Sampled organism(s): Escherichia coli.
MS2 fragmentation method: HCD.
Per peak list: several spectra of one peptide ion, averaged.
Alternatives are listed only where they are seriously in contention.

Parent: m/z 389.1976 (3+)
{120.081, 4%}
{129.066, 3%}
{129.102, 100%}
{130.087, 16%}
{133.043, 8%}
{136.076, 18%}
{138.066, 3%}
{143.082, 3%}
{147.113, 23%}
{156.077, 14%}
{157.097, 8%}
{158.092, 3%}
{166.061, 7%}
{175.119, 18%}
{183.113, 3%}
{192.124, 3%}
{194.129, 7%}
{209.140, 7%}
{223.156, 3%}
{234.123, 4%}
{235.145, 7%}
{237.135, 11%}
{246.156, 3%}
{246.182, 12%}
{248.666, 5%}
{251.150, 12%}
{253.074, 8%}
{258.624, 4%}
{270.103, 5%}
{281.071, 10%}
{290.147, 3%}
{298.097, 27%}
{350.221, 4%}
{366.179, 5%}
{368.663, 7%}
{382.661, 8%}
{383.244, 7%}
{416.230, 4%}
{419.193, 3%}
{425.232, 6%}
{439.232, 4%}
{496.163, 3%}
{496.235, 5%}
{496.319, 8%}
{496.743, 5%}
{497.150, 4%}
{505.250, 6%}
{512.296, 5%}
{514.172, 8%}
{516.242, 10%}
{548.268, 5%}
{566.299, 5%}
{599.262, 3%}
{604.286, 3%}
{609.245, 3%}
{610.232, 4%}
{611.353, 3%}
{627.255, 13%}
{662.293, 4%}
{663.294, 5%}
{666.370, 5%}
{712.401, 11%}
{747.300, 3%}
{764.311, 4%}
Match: GVC(+57.02)HTDLHVK (0.99)
Theoretical neutral mass: 1164.5710 Da
Matched intensity: 55%
Bond coverage: 8 of 9
Protein match: Alcohol dehydrogenase, propanol-preferring (adhP, P39451)
Fragment matches: 147.113 y(1); 246.182 y(2); 383.244 y(3); 192.124 y(3)^2+; 248.666 y(4)^2+; 611.353 y(5); 712.401 y(6); 425.232 y(7)^2+; 505.250 y(8)^2+; 157.097 b(2); 130.087 y(1)-NH3; 416.230 y(7)-H2O^2+; 129.102 a(2); 209.140 int. HV-CO; 223.156 int. LH-CO; 237.135 int. HV; 251.150 int. LH; 270.103 int. C(+57.02)H-CO; 298.097 int. C(+57.02)H; 350.221 int. LHV; 366.179 int. DLH; 514.172 int. C(+57.02)HTD; 133.043 imm. C(cam)